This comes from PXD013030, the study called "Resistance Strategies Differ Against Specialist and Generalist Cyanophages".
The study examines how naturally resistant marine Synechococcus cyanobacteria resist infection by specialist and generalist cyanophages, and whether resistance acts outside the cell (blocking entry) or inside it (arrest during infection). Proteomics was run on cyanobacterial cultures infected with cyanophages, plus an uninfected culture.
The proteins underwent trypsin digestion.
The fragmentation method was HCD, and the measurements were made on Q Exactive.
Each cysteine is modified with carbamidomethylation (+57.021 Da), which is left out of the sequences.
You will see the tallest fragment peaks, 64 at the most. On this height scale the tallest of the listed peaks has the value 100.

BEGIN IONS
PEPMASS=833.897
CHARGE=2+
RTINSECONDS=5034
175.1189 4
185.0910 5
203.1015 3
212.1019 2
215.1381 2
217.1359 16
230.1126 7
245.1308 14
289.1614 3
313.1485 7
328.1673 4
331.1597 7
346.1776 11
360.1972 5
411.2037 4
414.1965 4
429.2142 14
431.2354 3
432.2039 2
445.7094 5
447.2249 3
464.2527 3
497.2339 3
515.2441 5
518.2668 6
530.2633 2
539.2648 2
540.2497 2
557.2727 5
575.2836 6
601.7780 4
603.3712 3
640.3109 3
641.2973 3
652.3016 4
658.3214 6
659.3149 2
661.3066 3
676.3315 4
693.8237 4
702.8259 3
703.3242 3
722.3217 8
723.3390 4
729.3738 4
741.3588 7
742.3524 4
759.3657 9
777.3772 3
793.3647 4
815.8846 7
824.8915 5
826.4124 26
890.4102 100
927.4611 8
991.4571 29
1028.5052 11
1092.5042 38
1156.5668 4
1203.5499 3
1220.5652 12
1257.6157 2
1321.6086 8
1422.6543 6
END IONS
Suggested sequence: MLTTQTTPAGM(ox)SAANR, 0.99
Modified residues: oxidation on M11 | Monoisotopic mass: 1665.7814 Da | Explained intensity: 86% | Backbone bonds with an ion: 13 of 15 | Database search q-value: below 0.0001 | Stretches of unproven order: M1-L2, G10-M11
Matched peaks:
y1 175.12
int. TT-H2O 185.09
int. TT 203.10
int. TQ-H2O 212.10
int. LT 215.14
a2 217.14
int. TQ 230.11
b2 245.13
y2 289.16
int. TTQ-H2O 313.15
b3-H2O 328.17
int. TTQ 331.16
b3 346.18
y3 360.20
b4-H2O 429.21
y4 431.24
int. TTQT 432.20
y9++ 445.71
b4 447.22
y5 518.27
b5-H2O 557.27
b5 575.28
y12-H2O++ 601.78
y13-H2O++ 652.30
b6-H2O 658.32
y13++ 661.31
b6 676.33
y14-H2O++ 702.83
y14-NH3++ 703.32
y7 722.32
b7-H2O 759.37
b7 777.38
y8 793.36
parent-H2O++ 824.89
y9-CH4SO 826.41
y9 890.41
b9-H2O 927.46
y10 991.46
y11-CH4SO 1028.51
y11 1092.50
y12-CH4SO 1156.57
y12 1220.57
y13-CH4SO 1257.62
y13 1321.61
y14 1422.65